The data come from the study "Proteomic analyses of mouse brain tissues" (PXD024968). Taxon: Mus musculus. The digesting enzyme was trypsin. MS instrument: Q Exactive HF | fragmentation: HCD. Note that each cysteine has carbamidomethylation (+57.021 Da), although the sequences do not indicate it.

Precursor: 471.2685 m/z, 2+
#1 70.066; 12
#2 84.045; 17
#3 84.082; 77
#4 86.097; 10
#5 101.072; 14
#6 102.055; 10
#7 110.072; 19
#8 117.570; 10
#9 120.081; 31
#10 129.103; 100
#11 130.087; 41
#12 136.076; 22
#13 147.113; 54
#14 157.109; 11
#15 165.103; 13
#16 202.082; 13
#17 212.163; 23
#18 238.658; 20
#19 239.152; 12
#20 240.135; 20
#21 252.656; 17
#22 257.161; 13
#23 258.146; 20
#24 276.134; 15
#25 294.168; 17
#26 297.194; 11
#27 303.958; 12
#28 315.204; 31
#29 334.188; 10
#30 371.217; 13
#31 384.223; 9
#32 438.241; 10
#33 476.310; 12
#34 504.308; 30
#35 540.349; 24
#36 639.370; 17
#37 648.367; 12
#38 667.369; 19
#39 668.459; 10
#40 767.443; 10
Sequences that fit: {"RHPLYQK": 0.99}
Modified residues: none; Elemental formula: C43H68N14O10; Calculated mass: 940.5243 Da; Precursor mass error: -1.9 ppm; Share of listed intensity explained: 65%; Bond coverage: 4 of 6; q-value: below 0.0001; Organism: Mus musculus
Assigned peaks: 70.066 is imm(P), 84.045 is imm(Q-NH3), 84.082 is imm(K-NH3), 86.097 is imm(L/I), 101.072 is imm(Q), 110.072 is imm(H), 129.103 is y1-H2O, 130.087 is y1-NH3, 136.076 is imm(Y), 147.113 is y1, 252.656 is b4 2+, 257.161 is y2-H2O, 258.146 is y2-NH3, 294.168 is b2, 334.188 is b5 2+, 438.241 is y3, 476.310 is a4, 504.308 is b4, 639.370 is a5, 648.367 is y5, 667.369 is b5